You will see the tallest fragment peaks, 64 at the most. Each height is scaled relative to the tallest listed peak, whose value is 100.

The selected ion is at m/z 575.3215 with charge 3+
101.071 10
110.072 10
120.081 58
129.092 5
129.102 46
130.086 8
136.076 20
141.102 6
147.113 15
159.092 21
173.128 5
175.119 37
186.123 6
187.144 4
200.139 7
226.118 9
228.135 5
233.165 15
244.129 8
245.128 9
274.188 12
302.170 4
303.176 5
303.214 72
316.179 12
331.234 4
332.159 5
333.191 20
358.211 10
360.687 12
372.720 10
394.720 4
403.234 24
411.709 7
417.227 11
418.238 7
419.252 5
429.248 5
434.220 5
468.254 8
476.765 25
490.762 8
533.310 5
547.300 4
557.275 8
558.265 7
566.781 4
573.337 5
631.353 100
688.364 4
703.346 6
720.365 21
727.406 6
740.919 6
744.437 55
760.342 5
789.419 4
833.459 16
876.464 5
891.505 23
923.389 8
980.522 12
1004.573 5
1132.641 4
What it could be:
1. KDPKHGLGFQIIGGEK | good, 85%
Calculated mass: 1722.9417 Da | Precursor mass error: +0.6 ppm | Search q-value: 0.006 | From protein: Tyrosine-protein phosphatase non-receptor type 13 (Ptpn13, Q64512) | Location: 1089-1104 | Taxon: Mus musculus | Residues whose order the peaks leave open: K1-D2, P3-G8, Q10-E15
Peak annotations: 101.07 [imm. Q] | 110.07 [imm. H] | 120.08 [imm. F] | 129.10 [y_1-H2O] | 130.09 [y_1-NH3] | 147.11 [y_1] | 226.12 [b_2-H2O] | 228.14 [internal GLG] | 244.13 [b_2] | 372.72 [y_7++] | 417.23 [b_8++] | 490.76 [b_9++] | 727.41 [y_7-NH3] | 740.92 [y_14++] | 744.44 [y_7] | 789.42 [b_15++] | 833.46 [b_8] | 891.51 [y_8] | 980.52 [b_9]

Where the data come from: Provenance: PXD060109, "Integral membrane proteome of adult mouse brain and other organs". organism=Mus musculus. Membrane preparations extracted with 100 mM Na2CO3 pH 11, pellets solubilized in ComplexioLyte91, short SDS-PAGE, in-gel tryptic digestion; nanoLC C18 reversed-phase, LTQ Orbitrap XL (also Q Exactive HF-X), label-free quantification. Recorded for this sample: genotype: wild type; material: spleen; extract: integral membrane fraction (carbonate-extracted); time: adult. Protein cleavage by trypsin.